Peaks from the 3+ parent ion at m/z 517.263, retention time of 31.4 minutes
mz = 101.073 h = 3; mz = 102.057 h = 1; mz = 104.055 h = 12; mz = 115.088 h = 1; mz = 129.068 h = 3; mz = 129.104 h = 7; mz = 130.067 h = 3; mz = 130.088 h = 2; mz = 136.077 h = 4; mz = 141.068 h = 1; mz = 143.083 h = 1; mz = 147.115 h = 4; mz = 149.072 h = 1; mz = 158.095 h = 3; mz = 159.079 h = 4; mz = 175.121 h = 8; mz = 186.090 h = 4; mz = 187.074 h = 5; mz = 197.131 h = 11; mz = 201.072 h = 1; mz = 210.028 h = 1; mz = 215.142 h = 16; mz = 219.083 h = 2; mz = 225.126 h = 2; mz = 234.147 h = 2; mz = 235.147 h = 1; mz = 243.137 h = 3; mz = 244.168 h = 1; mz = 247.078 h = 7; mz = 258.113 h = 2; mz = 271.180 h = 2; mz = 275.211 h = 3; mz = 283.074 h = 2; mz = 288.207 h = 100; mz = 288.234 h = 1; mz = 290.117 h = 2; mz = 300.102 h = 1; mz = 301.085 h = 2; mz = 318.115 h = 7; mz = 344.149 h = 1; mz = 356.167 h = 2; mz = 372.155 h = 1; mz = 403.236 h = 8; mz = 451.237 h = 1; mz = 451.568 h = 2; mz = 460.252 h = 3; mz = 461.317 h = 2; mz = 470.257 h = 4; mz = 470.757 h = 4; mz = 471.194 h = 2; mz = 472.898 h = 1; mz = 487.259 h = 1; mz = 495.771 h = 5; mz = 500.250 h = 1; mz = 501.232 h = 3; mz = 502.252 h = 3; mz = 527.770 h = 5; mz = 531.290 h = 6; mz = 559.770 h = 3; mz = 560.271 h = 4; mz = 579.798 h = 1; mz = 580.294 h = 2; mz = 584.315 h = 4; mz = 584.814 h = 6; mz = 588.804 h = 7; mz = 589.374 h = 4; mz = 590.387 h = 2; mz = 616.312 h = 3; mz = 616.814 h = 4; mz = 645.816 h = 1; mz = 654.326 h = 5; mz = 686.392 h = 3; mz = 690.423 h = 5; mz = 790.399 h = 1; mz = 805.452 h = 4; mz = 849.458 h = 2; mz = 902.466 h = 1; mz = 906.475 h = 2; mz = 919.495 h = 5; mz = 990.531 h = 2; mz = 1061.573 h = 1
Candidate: EIMDAANDTGASVKK
ID confidence: 0.99
PTMs: none | Bonds covered: 11 of 14 | Species: Leuconostoc gelidum | Neutral mass: 1548.767 Da | Stretches of unproven order: E1-I2, G10-A11, S12-V13
Fragment assignments:
a1 102.057
imm. M 104.055
y1-H2O 129.104
y1-NH3 130.088
y1 147.115
a2 215.142
b2-H2O 225.126
b2 243.137
DAA internal 258.113
y2 275.211
MDA internal 318.115
b3-H2O 356.167
DAAN internal 372.155
y9++ 460.252
y4 461.317
b4-H2O 471.194
y10-NH3++ 487.259
y10++ 495.771
y11++ 531.290
y12-H2O++ 579.798
y12-NH3++ 580.294
y12++ 588.804
y6 589.374
y13-NH3++ 645.816
y13++ 654.326
y7 690.423
y8 805.452
y9-NH3 902.466
y9 919.495
y10 990.531
y11 1061.573

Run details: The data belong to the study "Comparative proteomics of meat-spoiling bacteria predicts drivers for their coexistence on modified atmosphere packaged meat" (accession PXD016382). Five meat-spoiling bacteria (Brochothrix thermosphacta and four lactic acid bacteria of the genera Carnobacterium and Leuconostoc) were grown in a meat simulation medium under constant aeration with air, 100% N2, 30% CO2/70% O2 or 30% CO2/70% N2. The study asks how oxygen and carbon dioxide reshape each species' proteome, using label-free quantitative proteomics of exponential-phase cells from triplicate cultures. Sample conditions: material: bacterial cells; medium: meat simulation medium; time: exponential growth phase. The peptides come from proteins digested with trypsin. Peptides were fragmented with HCD and the spectra were recorded on Q Exactive HF-X.